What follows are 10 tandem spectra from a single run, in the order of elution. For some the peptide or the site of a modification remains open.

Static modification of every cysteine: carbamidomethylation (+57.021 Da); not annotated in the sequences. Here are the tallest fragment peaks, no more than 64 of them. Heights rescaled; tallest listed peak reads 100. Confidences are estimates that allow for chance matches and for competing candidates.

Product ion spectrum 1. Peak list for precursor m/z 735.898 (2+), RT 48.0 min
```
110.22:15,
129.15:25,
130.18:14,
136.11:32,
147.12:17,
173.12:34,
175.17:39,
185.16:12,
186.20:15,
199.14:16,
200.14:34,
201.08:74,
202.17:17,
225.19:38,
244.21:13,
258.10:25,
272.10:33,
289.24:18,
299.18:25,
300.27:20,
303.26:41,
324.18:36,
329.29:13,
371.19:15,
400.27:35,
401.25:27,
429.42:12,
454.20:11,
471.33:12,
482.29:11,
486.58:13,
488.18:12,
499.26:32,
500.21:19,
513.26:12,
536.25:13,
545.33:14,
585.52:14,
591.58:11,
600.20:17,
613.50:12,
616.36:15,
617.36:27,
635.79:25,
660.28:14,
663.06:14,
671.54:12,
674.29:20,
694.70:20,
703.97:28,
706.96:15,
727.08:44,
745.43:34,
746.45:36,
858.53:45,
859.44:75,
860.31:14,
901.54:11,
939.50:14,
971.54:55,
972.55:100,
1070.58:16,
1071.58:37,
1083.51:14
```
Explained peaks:
| m/z | ion |
|---|---|
| 175.17 | y_1 +R |
| 303.26 | y_2 +K |
| 488.18 | y_4 +AN |
| 617.36 | y_5 +Q(deam) |
| 746.45 | y_6 +E |
| 859.44 | y_7 +I |
| 972.55 | y_8 +I |
| 1071.58 | y_9 +V |
| 201.08 | b_2 +AE |
| 272.10 | b_3 +A |
| 400.27 | b_4 +Q |
| 499.26 | b_5 +V |
| 482.29 | b_5-NH3 |
| 173.12 | a_2 |
| 244.21 | a_3 |
| 471.33 | a_5 or y_4-NH3 |
| 727.08 | precursor-H2O^2+ |
| 860.31 | y_7 isotope |
Peptide: AEAQVIIEQ(deam)ANKR (0.40); AEAQ(deam)VIIEQANKR (0.30); AEAQVIIEQAN(deam)KR (0.20)
Too few site-determining ions to place the modification firmly.
Precursor neutral mass: 1469.781 Da

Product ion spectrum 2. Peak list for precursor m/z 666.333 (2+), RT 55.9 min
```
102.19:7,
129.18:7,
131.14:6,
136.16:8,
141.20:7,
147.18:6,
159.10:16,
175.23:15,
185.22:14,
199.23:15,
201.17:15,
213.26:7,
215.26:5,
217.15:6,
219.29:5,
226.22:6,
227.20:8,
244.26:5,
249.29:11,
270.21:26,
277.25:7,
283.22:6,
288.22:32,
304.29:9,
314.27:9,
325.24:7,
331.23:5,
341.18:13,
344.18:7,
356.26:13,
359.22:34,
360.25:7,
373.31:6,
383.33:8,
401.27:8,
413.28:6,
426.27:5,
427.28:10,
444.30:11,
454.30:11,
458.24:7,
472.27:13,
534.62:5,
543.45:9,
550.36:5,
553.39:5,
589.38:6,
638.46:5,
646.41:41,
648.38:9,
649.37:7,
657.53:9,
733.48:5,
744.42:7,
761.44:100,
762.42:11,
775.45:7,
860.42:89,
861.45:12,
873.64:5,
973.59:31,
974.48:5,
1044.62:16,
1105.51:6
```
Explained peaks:
| m/z | ion |
|---|---|
| 175.23 | y_1 +R |
| 304.29 | y_2 +E |
| 589.38 | y_4 +WV |
| 646.41 | y_5 +G |
| 761.44 | y_6 +N(deam) |
| 860.42 | y_7 +V |
| 973.59 | y_8 +L |
| 1044.62 | y_9 +A |
| 288.22 | b_3 +ASE |
| 359.22 | b_4 +A |
| 472.27 | b_5 +L |
| 744.42 | y_6-NH3 |
| 141.20 | b_2-H2O |
| 270.21 | b_3-H2O |
| 341.18 | b_4-H2O |
| 454.30 | b_5-H2O |
| 553.39 | b_6-H2O |
| 131.14 | a_2 |
| 331.23 | a_4 |
| 444.30 | a_5 |
| 657.53 | precursor-H2O^2+ |
| 360.25 | b_4 isotope |
| 762.42 | y_6 isotope |
| 861.45 | y_7 isotope |
| 974.48 | y_8 isotope |
Peptide: ASEALVN(deam)GWVER (0.99)
Backbone bonds with an ion: 8 of 11
Precursor neutral mass: 1330.651 Da

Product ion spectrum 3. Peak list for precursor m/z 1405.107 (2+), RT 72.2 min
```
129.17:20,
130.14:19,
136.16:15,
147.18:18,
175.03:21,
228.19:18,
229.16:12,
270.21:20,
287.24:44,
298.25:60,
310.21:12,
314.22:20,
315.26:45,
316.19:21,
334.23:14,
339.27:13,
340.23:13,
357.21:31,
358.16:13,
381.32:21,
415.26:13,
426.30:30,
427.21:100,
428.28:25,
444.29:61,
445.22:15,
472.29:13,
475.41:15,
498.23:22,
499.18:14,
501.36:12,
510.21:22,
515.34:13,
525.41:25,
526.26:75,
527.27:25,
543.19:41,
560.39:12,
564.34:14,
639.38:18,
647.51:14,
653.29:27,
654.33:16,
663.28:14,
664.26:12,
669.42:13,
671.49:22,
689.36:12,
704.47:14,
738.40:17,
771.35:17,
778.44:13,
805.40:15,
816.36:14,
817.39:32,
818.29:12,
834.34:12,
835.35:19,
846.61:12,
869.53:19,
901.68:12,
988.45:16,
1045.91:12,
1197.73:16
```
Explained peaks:
| m/z | ion |
|---|---|
| 147.18 | y_1 +K |
| 310.21 | y_2 +Y |
| 381.32 | y_3 +A |
| 510.21 | y_4 +E |
| 639.38 | y_5 +E |
| 738.40 | y_6 +V |
| 869.53 | y_7 +M |
| 1197.73 | y_10 +GRD |
| 315.26 | b_2 +QW |
| 444.29 | b_3 +E |
| 543.19 | b_4 +V |
| 671.49 | b_5 +Q |
| 834.34 | b_6 +Y |
| 129.17 | y_1-H2O |
| 298.25 | b_2-NH3 |
| 426.30 | b_3-H2O |
| 427.21 | b_3-NH3 |
| 525.41 | b_4-H2O |
| 526.26 | b_4-NH3 |
| 817.39 | b_6-NH3 |
| 287.24 | a_2 |
| 515.34 | a_4 |
| 136.16 | imm(Y) |
| 428.28 | b_3-NH3 isotope |
| 445.22 | b_3 isotope |
| 527.27 | b_4-NH3 isotope |
| 818.29 | b_6-NH3 isotope |
Peptide: QWEVQYPTGYDEDGRDMVEEAYK picked at isotope +1 (0.99)
Backbone bonds with an ion: 13 of 22
Precursor neutral mass: 2808.199 Da (M+1 peak)

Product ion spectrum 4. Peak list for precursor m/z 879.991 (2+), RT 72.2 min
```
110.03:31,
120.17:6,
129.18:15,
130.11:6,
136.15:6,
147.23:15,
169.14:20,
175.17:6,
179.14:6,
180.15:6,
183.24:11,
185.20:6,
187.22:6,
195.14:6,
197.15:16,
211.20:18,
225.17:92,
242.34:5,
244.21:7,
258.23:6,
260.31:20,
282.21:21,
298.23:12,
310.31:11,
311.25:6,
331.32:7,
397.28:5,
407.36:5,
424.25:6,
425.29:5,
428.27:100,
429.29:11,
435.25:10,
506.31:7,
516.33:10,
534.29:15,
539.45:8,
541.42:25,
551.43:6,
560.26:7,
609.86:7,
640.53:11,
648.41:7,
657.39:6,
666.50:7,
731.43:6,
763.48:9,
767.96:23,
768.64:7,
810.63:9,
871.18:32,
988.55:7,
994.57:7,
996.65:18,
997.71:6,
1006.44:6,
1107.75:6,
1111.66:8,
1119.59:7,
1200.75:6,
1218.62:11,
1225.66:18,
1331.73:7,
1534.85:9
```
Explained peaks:
| m/z | ion |
|---|---|
| 147.23 | y_1 +K |
| 260.31 | y_2 +L |
| 331.32 | y_3 +A |
| 428.27 | y_4 +P |
| 541.42 | y_5 +L |
| 640.53 | y_6 +V |
| 810.63 | y_8 +GL |
| 996.65 | y_10 +GE |
| 1111.66 | y_11 +N(deam) |
| 1225.66 | y_12 +N |
| 1534.85 | y_15 +PLV |
| 767.96 | y_15^2+ |
| 225.17 | b_2 +HS |
| 435.25 | b_4 +PL |
| 534.29 | b_5 +V |
| 648.41 | b_6 +N |
| 763.48 | b_7 +N(deam) |
| 1006.44 | b_10 +GEG |
| 1119.59 | b_11 +L |
| 1218.62 | b_12 +V |
| 609.86 | b_12^2+ |
| 1331.73 | b_13 +L |
| 666.50 | b_13^2+ |
| 129.18 | y_1-H2O |
| 242.34 | y_2-H2O |
| 516.33 | b_5-H2O |
| 988.55 | b_10-H2O |
| 1200.75 | b_12-H2O |
| 197.15 | a_2 |
| 407.36 | a_4 |
| 506.31 | a_5 |
| 871.18 | precursor-H2O^2+ |
| 429.29 | y_4 isotope |
| 997.71 | y_10 isotope |
Peptide: HSPLVNN(deam)GEGLVLPALK (0.98)
Backbone bonds with an ion: 13 of 16
Precursor neutral mass: 1757.967 Da

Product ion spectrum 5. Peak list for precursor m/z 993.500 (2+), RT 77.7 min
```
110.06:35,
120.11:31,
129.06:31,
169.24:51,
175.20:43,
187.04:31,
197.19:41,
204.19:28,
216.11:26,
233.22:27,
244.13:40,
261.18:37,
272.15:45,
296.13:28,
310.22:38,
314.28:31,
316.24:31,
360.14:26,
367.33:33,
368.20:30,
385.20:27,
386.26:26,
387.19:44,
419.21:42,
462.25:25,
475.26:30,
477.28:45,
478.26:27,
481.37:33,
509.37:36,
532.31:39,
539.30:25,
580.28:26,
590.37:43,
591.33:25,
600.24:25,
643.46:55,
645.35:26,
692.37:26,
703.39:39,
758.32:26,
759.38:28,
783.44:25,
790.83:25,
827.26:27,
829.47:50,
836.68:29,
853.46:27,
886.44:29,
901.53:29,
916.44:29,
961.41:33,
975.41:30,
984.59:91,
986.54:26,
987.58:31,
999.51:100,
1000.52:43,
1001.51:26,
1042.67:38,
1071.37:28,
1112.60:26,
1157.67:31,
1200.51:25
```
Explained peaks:
| m/z | ion |
|---|---|
| 204.19 | y_2 +GK |
| 477.28 | y_4 +CL |
| 590.37 | y_5 +L |
| 703.39 | y_6 +I |
| 986.54 | y_9 +APD |
| 261.18 | b_2 +LF |
| 758.32 | b_6 |
| 829.47 | b_7 +A |
| 886.44 | b_8 +G |
| 999.51 | b_9 +I |
| 129.06 | y_1-H2O |
| 314.28 | b_3-H2O |
| 233.22 | a_2 |
| 110.06 | imm(H) |
| 120.11 | imm(F) |
| 1000.52 | b_9 isotope |
Peptide: LFACEHAGIAPDILCLGK picked at isotope +1 (0.99)
Backbone bonds with an ion: 9 of 17
Precursor neutral mass: 1984.985 Da (M+1 peak)

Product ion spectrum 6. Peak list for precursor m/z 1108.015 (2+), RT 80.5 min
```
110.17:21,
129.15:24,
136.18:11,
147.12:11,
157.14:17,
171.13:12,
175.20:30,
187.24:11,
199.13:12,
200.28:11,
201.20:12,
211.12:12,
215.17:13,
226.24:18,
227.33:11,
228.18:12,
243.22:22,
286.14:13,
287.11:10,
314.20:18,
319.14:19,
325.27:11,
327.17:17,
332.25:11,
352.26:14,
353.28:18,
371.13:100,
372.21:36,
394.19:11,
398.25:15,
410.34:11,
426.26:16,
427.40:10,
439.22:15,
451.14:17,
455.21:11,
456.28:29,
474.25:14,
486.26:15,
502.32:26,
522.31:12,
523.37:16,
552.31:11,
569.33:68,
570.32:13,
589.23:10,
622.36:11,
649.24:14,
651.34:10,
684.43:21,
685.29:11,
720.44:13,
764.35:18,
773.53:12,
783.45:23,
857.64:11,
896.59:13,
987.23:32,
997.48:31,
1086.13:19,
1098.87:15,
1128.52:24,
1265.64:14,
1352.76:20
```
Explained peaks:
| m/z | ion |
|---|---|
| 175.20 | y_1 +R |
| 319.14 | y_3 +GS |
| 456.28 | y_4 +H |
| 569.33 | y_5 +L |
| 684.43 | y_6 +D |
| 783.45 | y_7 +V |
| 896.59 | y_8 +I |
| 997.48 | y_9 +T |
| 1128.52 | y_10 +M |
| 1265.64 | y_11 +H |
| 1352.76 | y_12 +S |
| 857.64 | y_15^2+ +FDV |
| 987.23 | y_18^2+ +AGM |
| 243.22 | b_2 +(+26)-TD |
| 314.20 | b_3 +A |
| 371.13 | b_4 +G |
| 502.32 | b_5 +M |
| 649.24 | b_6 +F |
| 764.35 | b_7 +D |
| 157.14 | y_1-H2O |
| 439.22 | y_4-NH3 |
| 552.31 | y_5-NH3 |
| 353.28 | b_4-H2O |
| 215.17 | a_2 |
| 286.14 | a_3 |
| 474.25 | a_5 |
| 110.17 | imm(H) |
| 372.21 | b_4 isotope |
| 570.32 | y_5 isotope |
| 685.29 | y_6 isotope |
Peptide: (+26)-TDAGMFDVSHMTIVDLHGSR (0.90)
Backbone bonds with an ion: 17 of 19
Precursor neutral mass: 2214.015 Da

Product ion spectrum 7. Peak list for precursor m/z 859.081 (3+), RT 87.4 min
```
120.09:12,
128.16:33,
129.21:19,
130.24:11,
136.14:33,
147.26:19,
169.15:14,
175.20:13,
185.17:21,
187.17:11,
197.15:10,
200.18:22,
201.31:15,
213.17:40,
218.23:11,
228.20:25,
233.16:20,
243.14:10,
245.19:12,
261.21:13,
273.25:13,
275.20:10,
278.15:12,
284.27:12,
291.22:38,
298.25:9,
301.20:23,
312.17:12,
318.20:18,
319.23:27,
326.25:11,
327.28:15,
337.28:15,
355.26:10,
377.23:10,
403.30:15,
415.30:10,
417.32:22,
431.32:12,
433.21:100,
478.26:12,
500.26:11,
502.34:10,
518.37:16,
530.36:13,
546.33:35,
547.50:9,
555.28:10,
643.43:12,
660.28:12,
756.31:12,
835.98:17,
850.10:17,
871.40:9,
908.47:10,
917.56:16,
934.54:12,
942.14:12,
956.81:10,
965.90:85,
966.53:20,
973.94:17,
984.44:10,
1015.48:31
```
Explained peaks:
| m/z | ion |
|---|---|
| 147.26 | y_1 +K |
| 218.23 | y_2 +A |
| 478.26 | y_4 +EM |
| 756.31 | y_6 +YD |
| 871.40 | y_7 +D |
| 984.44 | y_8 +I |
| 835.98 | y_15^2+ |
| 917.56 | y_16^2+ +Y |
| 965.90 | y_17^2+ +P |
| 1015.48 | y_18^2+ +V |
| 319.23 | b_2 +(ac)-LY |
| 433.21 | b_3 +N |
| 546.33 | b_4 +I |
| 660.28 | b_11^2+ |
| 200.18 | y_2-H2O |
| 301.20 | b_2-H2O |
| 415.30 | b_3-H2O |
| 128.16 | a_1 |
| 291.22 | a_2 |
| 136.14 | imm(Y) |
| 547.50 | b_4 isotope |
Peptide: (ac)-LYNIVPYGIDESGKIDYDEMAK (0.85); another sequence or form (0.15)
Backbone bonds with an ion: 13 of 21
Precursor neutral mass: 2574.221 Da

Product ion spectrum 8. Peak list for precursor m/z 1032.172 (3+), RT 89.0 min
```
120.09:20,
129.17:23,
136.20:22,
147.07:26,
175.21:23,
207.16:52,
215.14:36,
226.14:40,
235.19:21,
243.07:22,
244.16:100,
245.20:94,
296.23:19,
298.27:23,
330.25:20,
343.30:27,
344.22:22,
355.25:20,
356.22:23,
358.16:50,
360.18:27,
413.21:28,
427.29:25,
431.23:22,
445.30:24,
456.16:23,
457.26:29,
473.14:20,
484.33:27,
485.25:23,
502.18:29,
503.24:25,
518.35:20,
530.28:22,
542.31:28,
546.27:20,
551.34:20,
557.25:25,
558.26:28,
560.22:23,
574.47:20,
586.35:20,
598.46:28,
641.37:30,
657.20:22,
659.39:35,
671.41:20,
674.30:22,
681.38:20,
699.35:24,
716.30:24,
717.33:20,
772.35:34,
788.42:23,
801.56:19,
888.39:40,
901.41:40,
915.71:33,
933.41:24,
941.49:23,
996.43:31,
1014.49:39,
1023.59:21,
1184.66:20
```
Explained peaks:
| m/z | ion |
|---|---|
| 147.07 | y_1 +K |
| 244.16 | y_2 +P |
| 343.30 | y_3 +V |
| 551.34 | y_5 +HA |
| 1184.66 | y_11 |
| 915.71 | y_25^3+ |
| 235.19 | b_2 +SF |
| 129.17 | y_1-H2O |
| 226.14 | y_2-H2O |
| 560.22 | b_5-H2O |
| 1023.59 | b_19-H2O^2+ |
| 207.16 | a_2 |
| 120.09 | imm(F) |
Peptide: SFDPMISETLVEVM(ox)NAEGPQLHTHAVPK picked at isotope +1 (0.65); SFDPM(ox)ISETLVEVMNAEGPQLHTHAVPK picked at isotope +1 (0.10); another sequence or form (0.25)
Too few site-determining ions to place the modification firmly.
Precursor neutral mass: 3093.494 Da (M+1 peak)

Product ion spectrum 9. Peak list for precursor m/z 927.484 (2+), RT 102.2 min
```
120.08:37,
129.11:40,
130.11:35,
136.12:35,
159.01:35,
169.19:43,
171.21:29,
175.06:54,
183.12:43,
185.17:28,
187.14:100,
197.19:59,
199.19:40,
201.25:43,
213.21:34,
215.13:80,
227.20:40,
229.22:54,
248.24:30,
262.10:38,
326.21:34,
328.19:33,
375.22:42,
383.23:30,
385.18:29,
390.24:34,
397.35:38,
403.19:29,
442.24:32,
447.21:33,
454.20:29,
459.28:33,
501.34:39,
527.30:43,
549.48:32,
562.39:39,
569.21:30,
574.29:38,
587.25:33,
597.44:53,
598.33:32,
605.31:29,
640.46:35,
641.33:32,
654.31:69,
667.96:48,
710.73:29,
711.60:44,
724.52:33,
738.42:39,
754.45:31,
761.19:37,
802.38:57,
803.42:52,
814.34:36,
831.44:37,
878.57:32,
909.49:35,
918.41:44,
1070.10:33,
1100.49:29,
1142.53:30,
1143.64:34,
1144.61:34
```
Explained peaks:
| m/z | ion |
|---|---|
| 262.10 | y_2 +DK |
| 390.24 | y_4 +GA |
| 574.29 | y_6 +LA |
| 1100.49 | y_12 |
| 183.12 | b_2 +(+26)-VG |
| 527.30 | b_5 +DND |
| 754.45 | b_7 +NL |
| 129.11 | y_1-H2O |
| 918.41 | precursor-H2O^2+ |
Peptide: (+26)-VGDNDNLSALAAILAGADK (0.40); another sequence or form (0.60)
Precursor neutral mass: 1852.953 Da

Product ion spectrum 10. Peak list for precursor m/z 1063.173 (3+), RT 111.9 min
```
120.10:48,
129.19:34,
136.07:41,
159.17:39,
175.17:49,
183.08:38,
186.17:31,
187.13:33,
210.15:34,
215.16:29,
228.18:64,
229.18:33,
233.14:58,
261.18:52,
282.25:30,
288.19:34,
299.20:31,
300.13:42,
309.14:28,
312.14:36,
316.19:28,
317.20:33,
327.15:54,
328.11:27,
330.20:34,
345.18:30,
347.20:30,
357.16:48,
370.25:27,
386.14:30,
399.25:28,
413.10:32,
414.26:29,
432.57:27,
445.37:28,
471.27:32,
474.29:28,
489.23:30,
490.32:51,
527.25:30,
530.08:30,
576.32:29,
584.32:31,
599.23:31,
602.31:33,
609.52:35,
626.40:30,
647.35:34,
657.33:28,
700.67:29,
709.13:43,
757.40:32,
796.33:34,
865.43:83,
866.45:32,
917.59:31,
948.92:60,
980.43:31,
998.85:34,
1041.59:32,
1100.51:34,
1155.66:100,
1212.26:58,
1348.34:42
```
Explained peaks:
| m/z | ion |
|---|---|
| 175.17 | y_1 +R |
| 445.37 | y_3 +NR |
| 576.32 | y_4 +M |
| 865.43 | y_7 +GTM |
| 980.43 | y_8 +D |
| 609.52 | y_16^3+ |
| 948.92 | y_17^2+ +A |
| 998.85 | y_18^2+ +V |
| 1155.66 | y_21^2+ +GEQ |
| 1212.26 | y_22^2+ +I |
| 1348.34 | y_25^2+ +SGQ |
| 159.17 | b_2 +GT |
| 345.18 | b_4 +SV |
| 474.29 | b_5-H2O |
| 120.10 | imm(F) |
| 866.45 | y_7 isotope |
Peptide: GTSVFSGQIGEQVASALCTVVDDGTMMNRR picked at isotope +1 (0.90)
Backbone bonds with an ion: 13 of 29
Precursor neutral mass: 3186.497 Da (M+1 peak)

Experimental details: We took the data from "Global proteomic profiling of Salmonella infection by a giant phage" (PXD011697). The specimen is from Salmonella phage SPN3US. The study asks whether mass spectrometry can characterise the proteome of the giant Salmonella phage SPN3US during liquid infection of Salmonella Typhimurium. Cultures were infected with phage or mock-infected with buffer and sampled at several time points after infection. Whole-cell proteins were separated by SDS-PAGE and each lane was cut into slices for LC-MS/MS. Recorded for this sample: material: cells; medium: M9CA medium with glucose. Proteolytic enzyme: trypsin. Which instrument? Orbitrap Fusion Lumos. Expect fragment mass errors of up to 0.5 m/z.